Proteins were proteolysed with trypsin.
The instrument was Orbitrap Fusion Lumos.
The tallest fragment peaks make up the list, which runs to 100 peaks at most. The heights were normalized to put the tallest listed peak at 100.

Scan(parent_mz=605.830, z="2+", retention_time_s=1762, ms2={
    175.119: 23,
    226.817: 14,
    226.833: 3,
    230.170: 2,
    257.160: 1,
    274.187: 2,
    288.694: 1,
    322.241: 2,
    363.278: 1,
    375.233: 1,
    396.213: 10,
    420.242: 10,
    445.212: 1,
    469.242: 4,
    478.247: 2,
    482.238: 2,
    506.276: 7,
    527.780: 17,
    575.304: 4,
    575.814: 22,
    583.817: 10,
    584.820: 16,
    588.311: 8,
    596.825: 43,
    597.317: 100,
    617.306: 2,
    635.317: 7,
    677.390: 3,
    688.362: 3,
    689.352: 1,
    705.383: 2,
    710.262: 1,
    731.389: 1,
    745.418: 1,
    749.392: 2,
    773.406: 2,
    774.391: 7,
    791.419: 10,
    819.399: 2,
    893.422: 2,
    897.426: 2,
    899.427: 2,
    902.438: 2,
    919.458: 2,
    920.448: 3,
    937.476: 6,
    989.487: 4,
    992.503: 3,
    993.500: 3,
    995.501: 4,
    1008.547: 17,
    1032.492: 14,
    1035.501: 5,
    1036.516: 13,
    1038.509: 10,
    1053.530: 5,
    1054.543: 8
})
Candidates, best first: {"[+304.2071]-DREMTVR": 0.99}
Mods: a TMTpro tag on the N-terminus
Molecular formula: C43[13C]7H88N14[15N]2O16S
Calculated mass: 1209.6460 Da
Share of listed intensity explained: 55%
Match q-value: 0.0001
Precursor neutral mass: 1209.645 Da
Stretches of unproven order: none
Peak labels:
- 597.317: p-NH3++
- 596.825: p-H2O++
- 175.119: y1+
- 396.213: y6++
- 791.419: y6+
- 420.242: b1+
- 506.276: y4+
- 774.391: y6-NH3+
- 635.317: y5+
- 937.476: b5+
- 469.242: b5++
- 920.448: b5-NH3+
- 688.362: b3-NH3+
- 677.390: a3+
- 617.306: y5-H2O+
- 705.383: b3+
- 919.458: b5-H2O+
- 819.399: b4-NH3+
- 773.406: y6-H2O+
- 274.187: y2+
- 375.233: y3+
- 257.160: y2-NH3+